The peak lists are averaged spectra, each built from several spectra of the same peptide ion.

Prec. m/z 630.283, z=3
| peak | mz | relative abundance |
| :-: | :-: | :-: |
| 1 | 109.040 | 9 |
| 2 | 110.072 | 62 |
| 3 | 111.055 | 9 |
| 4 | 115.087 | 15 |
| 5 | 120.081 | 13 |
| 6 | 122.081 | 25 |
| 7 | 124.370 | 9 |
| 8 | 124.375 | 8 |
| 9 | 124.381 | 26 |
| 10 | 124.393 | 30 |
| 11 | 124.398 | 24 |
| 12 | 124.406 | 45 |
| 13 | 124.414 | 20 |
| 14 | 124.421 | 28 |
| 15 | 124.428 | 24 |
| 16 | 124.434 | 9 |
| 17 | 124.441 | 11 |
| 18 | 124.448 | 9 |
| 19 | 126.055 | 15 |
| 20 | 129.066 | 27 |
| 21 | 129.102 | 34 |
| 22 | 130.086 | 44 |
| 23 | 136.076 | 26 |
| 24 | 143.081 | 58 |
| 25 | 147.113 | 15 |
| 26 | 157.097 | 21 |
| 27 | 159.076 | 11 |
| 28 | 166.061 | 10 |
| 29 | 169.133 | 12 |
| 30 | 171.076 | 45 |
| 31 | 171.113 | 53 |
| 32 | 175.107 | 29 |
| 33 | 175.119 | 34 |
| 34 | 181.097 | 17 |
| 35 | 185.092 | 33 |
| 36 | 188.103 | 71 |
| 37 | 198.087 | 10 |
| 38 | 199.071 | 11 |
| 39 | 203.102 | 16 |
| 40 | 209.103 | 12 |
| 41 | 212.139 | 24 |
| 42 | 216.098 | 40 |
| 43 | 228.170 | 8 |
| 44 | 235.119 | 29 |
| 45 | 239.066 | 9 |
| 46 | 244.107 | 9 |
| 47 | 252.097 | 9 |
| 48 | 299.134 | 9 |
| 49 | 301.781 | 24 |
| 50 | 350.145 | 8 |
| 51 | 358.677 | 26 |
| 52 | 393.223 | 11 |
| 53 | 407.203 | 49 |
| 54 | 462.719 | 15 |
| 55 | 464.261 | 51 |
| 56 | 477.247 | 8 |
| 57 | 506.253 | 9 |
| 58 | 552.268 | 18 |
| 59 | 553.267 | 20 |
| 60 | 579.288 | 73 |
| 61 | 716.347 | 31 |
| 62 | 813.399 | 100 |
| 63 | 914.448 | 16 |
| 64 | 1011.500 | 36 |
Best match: S(+79.97)EKNHTTPTPHDAAFR
Estimated probability: 60%
Runners-up: SEKNHTT(+79.97)PTPHDAAFR (confidence 25%); SEKNHT(+79.97)TPTPHDAAFR (confidence 15%)
Localization is not certain.
Ion assignments for the first candidate:
mz,ion
813.399,y7
579.288,y5
110.072,immonium H
464.261,y4
407.203,y7^2
1011.500,y9
175.119,y1
716.347,y6
358.677,y6^2
914.448,y8
120.081,immonium F
393.223,y3
199.071,b2-98
506.253,y9^2
350.145,int(PHD)

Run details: The analysed material came from Escherichia coli. Peptide fragmentation: HCD.